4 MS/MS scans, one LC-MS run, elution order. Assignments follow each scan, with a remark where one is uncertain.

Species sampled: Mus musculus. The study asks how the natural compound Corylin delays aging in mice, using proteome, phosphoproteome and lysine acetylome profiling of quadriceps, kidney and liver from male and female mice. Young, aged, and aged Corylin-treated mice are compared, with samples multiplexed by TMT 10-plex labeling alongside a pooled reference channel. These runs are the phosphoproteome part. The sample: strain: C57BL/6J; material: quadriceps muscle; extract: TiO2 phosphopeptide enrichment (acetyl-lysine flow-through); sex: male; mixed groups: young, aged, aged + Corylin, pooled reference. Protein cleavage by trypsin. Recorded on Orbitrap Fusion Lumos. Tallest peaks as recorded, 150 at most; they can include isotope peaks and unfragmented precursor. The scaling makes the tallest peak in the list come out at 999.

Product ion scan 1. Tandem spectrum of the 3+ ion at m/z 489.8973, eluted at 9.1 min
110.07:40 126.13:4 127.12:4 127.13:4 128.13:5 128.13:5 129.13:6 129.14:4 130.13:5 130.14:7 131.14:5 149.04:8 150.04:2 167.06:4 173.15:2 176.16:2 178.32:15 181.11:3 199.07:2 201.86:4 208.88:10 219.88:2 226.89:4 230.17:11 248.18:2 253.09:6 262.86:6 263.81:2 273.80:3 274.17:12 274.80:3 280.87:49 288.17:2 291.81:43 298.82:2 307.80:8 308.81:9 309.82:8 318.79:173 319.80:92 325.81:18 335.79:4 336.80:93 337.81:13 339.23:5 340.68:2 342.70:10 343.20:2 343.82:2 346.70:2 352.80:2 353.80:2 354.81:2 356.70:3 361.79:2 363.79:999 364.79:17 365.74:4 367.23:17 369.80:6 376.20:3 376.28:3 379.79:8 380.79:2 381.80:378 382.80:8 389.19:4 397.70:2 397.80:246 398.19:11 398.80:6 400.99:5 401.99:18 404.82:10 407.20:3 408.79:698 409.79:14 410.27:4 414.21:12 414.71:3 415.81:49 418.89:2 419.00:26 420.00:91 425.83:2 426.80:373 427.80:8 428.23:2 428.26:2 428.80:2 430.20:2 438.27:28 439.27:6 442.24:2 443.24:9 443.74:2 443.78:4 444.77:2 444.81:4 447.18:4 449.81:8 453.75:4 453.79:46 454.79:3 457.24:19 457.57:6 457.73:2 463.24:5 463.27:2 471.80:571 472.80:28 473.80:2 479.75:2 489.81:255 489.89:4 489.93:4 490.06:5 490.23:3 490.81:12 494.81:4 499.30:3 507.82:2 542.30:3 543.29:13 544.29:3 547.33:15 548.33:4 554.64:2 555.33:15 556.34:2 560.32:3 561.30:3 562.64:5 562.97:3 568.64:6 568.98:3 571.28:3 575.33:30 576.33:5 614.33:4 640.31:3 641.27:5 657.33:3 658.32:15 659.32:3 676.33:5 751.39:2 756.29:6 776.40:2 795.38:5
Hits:
1) [TMT6plex]-HAHHDLGRES[Phospho] [tentative, 45%]
2) anything else [tentative, 55%]
What each peak is: imm H = 110.07; reporter = 126.13; reporter = 127.12; reporter = 127.13; reporter = 128.13; reporter = 128.13; reporter = 129.13; reporter = 129.14; reporter = 130.13; reporter = 130.14; reporter = 131.14; cleaved tag = 230.17; b3^2 = 288.17; a1 = 339.23; b4^2 = 356.70; b1 = 367.23; y7-H3PO4^2 = 398.19; a2 = 410.27; b5^2 = 414.21; b5^2 13C = 414.71; y4-H3PO4 = 430.20; b2 = 438.27; b2 13C = 439.27; y7^2 = 447.18; p-H3PO4^3 = 457.24; p-H3PO4^3 13C = 457.57; p^3 = 489.89; p^3 13C = 490.23; y5-H3PO4 = 543.29; y5-H3PO4 13C = 544.29; a3 = 547.33; a3 13C = 548.33; b3 = 575.33; b3 13C = 576.33; y5 = 641.27; y6-H3PO4 = 658.32; y6-H3PO4 13C = 659.32; y6 = 756.29; y7-H3PO4 = 795.38

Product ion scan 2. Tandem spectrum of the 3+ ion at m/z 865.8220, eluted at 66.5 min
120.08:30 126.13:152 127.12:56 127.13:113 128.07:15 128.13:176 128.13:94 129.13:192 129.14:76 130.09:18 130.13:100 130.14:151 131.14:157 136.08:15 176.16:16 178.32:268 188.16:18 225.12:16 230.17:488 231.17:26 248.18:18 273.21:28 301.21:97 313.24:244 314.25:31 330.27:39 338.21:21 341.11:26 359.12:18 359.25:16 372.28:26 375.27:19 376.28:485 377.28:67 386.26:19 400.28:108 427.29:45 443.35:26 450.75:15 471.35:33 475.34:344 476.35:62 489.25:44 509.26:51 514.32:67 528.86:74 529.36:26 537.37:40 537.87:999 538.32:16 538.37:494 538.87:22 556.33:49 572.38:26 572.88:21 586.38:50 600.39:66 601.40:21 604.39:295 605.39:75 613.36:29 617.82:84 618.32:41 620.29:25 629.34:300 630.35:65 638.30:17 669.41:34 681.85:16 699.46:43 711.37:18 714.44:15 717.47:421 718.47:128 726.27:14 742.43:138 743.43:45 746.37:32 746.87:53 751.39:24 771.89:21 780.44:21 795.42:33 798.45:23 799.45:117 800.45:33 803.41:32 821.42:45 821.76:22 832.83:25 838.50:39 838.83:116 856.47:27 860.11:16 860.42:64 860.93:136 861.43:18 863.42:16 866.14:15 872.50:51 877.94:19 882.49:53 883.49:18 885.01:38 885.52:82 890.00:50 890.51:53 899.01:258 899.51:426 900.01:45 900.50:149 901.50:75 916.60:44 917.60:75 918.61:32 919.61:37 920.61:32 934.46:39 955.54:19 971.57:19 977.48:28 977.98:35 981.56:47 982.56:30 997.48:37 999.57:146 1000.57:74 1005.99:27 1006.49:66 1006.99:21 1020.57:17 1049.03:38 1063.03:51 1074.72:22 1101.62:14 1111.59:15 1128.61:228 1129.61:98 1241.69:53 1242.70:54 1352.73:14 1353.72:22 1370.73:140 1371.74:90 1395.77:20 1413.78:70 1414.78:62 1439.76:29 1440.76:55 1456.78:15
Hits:
1) [TMT6plex]-AVNDLGTVEIEC[Methylthio]K[TMT6plex]LEVK[TMT6plex] as its M+2 isotope [confident, 99%]
Formula: C105[13C]12H200N23[15N]3O34S2
Organism: Mus musculus
Order taken from the database: none
What each peak is: reporter = 126.13; reporter = 127.12; reporter = 127.13; reporter = 128.13; reporter = 128.13; reporter = 129.13; reporter = 129.14; reporter = 130.13; reporter = 130.14; reporter = 131.14; cleaved tag = 230.17; cleaved tag 13C = 231.17; a1 = 273.21; b1 = 301.21; y1-NH3 = 359.25; a2 = 372.28; y1 = 376.28; y1 13C = 377.28; b2 = 400.28; int. K[TMT6plex]L-CO = 443.35; int. K[TMT6plex]L = 471.35; y2 = 475.34; y2 13C = 476.35; b3 = 514.32; y5-H2O^2 = 528.86; y5-H2O^2 13C = 529.36; y5^2 = 537.87; y5^2 13C = 538.37; y5^2 13C2 = 538.87; y3-H2O = 586.38; int. K[TMT6plex]LE = 600.39; int. K[TMT6plex]LE 13C = 601.40; y3 = 604.39; y3 13C = 605.39; b4 = 629.34; b4 13C = 630.35; y4-H2O = 699.46; a5 = 714.44; y4 = 717.47; y4 13C = 718.47; b5 = 742.43; b5 13C = 743.43; b6 = 799.45; b6 13C = 800.45; a7 = 872.50; b7-H2O = 882.49; b7-H2O 13C = 883.49; b7 = 900.50; b7 13C = 901.50; a8 = 971.57; b8-H2O = 981.56; b8-H2O 13C = 982.56; b8 = 999.57; b8 13C = 1000.57; y5 = 1074.72; b9 = 1128.61; b9 13C = 1129.61; b10 = 1241.69; b10 13C = 1242.70; b11-H2O = 1352.73; b11-H2O 13C = 1353.72; b11 = 1370.73; b11 13C = 1371.74

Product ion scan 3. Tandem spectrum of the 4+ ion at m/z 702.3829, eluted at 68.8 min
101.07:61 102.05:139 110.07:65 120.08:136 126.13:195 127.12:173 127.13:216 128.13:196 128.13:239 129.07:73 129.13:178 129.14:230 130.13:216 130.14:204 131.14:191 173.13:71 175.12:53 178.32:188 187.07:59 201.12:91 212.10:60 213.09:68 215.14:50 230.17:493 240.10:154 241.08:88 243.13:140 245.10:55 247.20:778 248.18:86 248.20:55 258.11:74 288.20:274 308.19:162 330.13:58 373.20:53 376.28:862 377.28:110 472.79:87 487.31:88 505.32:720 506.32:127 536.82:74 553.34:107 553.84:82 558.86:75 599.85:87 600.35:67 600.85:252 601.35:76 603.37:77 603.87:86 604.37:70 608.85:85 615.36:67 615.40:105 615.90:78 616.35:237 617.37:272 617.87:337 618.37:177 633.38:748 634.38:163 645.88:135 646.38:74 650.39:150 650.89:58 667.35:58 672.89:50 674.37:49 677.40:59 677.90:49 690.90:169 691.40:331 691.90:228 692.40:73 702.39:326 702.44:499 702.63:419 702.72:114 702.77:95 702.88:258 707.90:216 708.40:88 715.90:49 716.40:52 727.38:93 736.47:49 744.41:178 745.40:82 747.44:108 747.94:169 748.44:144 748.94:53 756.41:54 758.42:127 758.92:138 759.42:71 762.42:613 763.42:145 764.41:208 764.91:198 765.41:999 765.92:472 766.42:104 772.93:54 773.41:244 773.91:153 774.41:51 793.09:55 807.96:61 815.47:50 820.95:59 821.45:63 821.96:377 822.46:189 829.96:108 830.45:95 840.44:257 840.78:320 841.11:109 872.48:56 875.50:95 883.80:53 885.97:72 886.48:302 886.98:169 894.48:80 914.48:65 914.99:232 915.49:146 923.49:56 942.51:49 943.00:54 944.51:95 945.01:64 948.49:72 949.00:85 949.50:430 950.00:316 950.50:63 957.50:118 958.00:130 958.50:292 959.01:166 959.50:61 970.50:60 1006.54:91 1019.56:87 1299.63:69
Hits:
1) [TMT6plex]-TK[TMT6plex]LEQQEDDLEGSLEQEK[TMT6plex] [leaning, 75%]
2) anything else [doubtful, 25%]
What each peak is: imm Q = 101.07; imm E = 102.05; reporter = 126.13; reporter = 127.12; reporter = 127.13; reporter = 128.13; reporter = 128.13; reporter = 129.13; reporter = 129.14; reporter = 130.13; reporter = 130.14; reporter = 131.14; cleaved tag = 230.17; y3-H2O^2 = 308.19; y4-NH3^2 = 373.20; y1 = 376.28; y1 13C = 377.28; y2-H2O = 487.31; y2 = 505.32; y2 13C = 506.32; y3-H2O = 615.36; y3-NH3 = 616.35; y3 = 633.38; y3 13C = 634.38; b8^2 = 715.90; b8^2 13C = 716.40; y4-H2O = 744.41; y4-NH3 = 745.40; y4 = 762.42; y4 13C = 763.42; b9-H2O^2 = 764.41; b9-H2O^2 13C = 764.91; b9^2 = 773.41; b9^2 13C = 773.91; b9^2 13C2 = 774.41; b10-H2O^2 = 820.95; b10-H2O^2 13C = 821.45; b10^2 = 829.96; b10^2 13C = 830.45; y5 = 875.50; b11^2 = 894.48; b13-H2O^2 = 957.50; b13-H2O^2 13C = 958.00; b13-H2O^2 13C2 = 958.50; b13-H2O^2 13C3 = 959.01; y7 = 1019.56

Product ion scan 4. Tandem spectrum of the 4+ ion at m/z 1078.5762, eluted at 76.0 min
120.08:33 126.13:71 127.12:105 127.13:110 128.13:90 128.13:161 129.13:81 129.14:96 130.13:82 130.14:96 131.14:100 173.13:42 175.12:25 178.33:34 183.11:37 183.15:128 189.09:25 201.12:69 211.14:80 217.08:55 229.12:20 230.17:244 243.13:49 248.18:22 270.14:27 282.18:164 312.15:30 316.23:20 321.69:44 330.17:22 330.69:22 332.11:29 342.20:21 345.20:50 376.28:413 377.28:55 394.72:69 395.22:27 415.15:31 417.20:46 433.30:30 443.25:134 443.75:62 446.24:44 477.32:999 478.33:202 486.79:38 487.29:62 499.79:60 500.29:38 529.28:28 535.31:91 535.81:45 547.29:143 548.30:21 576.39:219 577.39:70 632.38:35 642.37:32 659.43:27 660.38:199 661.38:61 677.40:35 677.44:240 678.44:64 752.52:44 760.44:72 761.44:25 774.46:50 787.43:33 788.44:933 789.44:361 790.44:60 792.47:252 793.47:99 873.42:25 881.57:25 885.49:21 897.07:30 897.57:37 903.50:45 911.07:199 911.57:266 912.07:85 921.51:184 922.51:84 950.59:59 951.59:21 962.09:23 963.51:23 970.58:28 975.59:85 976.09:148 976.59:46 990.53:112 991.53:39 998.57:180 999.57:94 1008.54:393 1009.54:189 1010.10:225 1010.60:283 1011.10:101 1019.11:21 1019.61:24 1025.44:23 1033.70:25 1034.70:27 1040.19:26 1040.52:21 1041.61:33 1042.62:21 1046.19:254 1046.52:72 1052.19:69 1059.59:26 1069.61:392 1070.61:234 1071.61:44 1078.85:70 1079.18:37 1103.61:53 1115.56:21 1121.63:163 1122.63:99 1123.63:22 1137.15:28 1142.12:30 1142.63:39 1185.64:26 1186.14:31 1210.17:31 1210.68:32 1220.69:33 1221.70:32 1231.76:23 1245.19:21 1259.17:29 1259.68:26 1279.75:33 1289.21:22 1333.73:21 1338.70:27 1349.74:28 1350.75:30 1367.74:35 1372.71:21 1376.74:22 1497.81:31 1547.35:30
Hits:
1) [TMT6plex]-DTTLQPLAPIALK[TMT6plex]ES[Phospho]PSSQSASSLEVLSEDTVTK[TMT6plex] as its M+1 isotope [tentative, 40%]
2) [TMT6plex]-DTTLQPLAPIALK[TMT6plex]ESPS[Phospho]SQ[Deamidated]SASSLEVLSEDTVTK[TMT6plex] [doubtful, 20%]
3) [TMT6plex]-DTTLQPLAPIALK[TMT6plex]ESPSSQSAS[Phospho]SLEVLSEDTVTK[TMT6plex] as its M+1 isotope [doubtful, 10%]
4) [TMT6plex]-DTTLQPLAPIALK[TMT6plex]ESPSSQS[Phospho]ASSLEVLSEDTVTK[TMT6plex] as its M+1 isotope [doubtful, 10%]
5) anything else [doubtful, 20%]
What each peak is, assuming the first: reporter = 126.13; reporter = 127.12; reporter = 127.13; reporter = 128.13; reporter = 128.13; reporter = 129.13; reporter = 129.14; reporter = 130.13; reporter = 130.14; reporter = 131.14; int. SL-CO = 173.13; int. SL-H2O = 183.11; int. PL-CO = 183.15; int. SE-CO = 189.09; int. SL = 201.12; int. PL = 211.14; int. SE = 217.08; int. EV = 229.12; cleaved tag = 230.17; int. LE = 243.13; int. PLA = 282.18; int. SLE-H2O = 312.15; int. SLE = 330.17; int. SED = 332.11; int. LEV = 342.20; b1 = 345.20; y1 = 376.28; y1 13C = 377.28; int. SSLE = 417.20; b2 = 446.24; y2 = 477.32; y2 13C = 478.33; b3-H2O = 529.28; b3 = 547.29; b3 13C = 548.30; y3 = 576.39; y3 13C = 577.39; a4 = 632.38; b4-H2O = 642.37; y4-H2O = 659.43; b4 = 660.38; b4 13C = 661.38; y4 = 677.44; y4 13C = 678.44; int. PIALK[TMT6plex] = 752.52; a5 = 760.44; a5 13C = 761.44; y5-H2O = 774.46; b5 = 788.44; b5 13C = 789.44; b5 13C2 = 790.44; y5 = 792.47; y5 13C = 793.47; int. PIALK[TMT6plex]E = 881.57; b6 = 885.49; y6-H2O = 903.50; b13^2 = 911.07; b13^2 13C = 911.57; b13^2 13C2 = 912.07; y6 = 921.51; y6 13C = 922.51; a7 = 970.58; b14^2 = 975.59; b14^2 13C = 976.09; b14^2 13C2 = 976.59; y7-H2O = 990.53; y7-H2O 13C = 991.53; b7 = 998.57; b7 13C = 999.57; y7 = 1008.54; y7 13C = 1009.54; b15-H3PO4^2 = 1010.10; b15-H3PO4^2 13C = 1010.60; b15-H3PO4^2 13C2 = 1011.10; a8 = 1041.61; a8 13C = 1042.62; b8 = 1069.61; b8 13C = 1070.61; b8 13C2 = 1071.61; y8-H2O = 1103.61; y8 = 1121.63; y8 13C = 1122.63; y8 13C2 = 1123.63; b17-H2O^2 = 1142.12; b17-H2O^2 13C = 1142.63; b18-H2O^2 = 1185.64; b18-H2O^2 13C = 1186.14; y9 = 1220.69; y9 13C = 1221.70; b10 = 1279.75; y10 = 1349.74; b22-NH3^2 = 1372.71